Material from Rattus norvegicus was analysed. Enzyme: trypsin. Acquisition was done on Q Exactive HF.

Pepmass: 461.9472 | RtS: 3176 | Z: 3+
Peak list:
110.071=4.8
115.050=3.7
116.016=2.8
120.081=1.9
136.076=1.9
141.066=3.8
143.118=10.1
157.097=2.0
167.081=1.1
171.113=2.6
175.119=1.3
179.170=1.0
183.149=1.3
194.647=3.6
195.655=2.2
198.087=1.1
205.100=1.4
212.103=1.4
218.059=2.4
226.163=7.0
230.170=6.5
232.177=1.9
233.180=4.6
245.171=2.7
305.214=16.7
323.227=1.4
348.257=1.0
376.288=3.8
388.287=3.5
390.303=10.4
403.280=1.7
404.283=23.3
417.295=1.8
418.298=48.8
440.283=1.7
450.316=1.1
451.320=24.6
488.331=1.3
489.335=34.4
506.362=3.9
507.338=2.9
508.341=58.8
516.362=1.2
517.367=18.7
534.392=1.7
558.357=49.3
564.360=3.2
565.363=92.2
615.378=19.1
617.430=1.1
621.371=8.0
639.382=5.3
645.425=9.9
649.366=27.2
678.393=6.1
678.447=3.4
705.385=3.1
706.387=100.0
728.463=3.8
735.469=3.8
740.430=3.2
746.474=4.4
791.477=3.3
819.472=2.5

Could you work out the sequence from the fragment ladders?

The precursor m/z of 461.9472 at charge 3+ translates to a neutral mass of 1382.820 Da.

y-ion ladder, read starting at the C-terminus, from H2O plus a proton (19.018):
y1 451.320: +432.302 = K(+304.21)
y2 508.341: +57.021 = G
y3 565.363: +57.022 = G
y4 678.447: +113.084 = L/I
y5 735.469: +57.022 = G
Gap from the last y ion to MH+: 648.36 = a gap, not read here

b ions read from the N-terminal end; the starting point is a proton (1.007):
b1 418.298: +417.291 = L/I with the terminal +304.21
b2 489.335: +71.037 = A
b3 649.366: +160.031 = C(+57.02)
b4 706.387: +57.021 = G
b5 819.472: +113.085 = L/I
From the final b ion to the whole peptide (MH+ minus water): 546.34 = perhaps K(+304.21) + N (order unknown)

The assignment is [TMTpro]-LAC[Carbamidomethyl]GLGGK[TMTpro], and calculation gives its mass as 1382.820 Da. The masses do not tell L from I, so that choice is not read from the ladders.

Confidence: 95%
Ions assigned:
451.320: y1
226.163: y1^2
508.341: y2
565.363: y3
678.447: y4
735.469: y5
418.298: b1
489.335: b2
649.366: b3
706.387: b4
819.472: b5
390.303: a1
621.371: a3
678.393: a4
791.477: a5
115.050: GG internal
143.118: GL-28 internal
171.113: GL internal
218.059: C[Carbamidomethyl]G internal
305.214: whole tag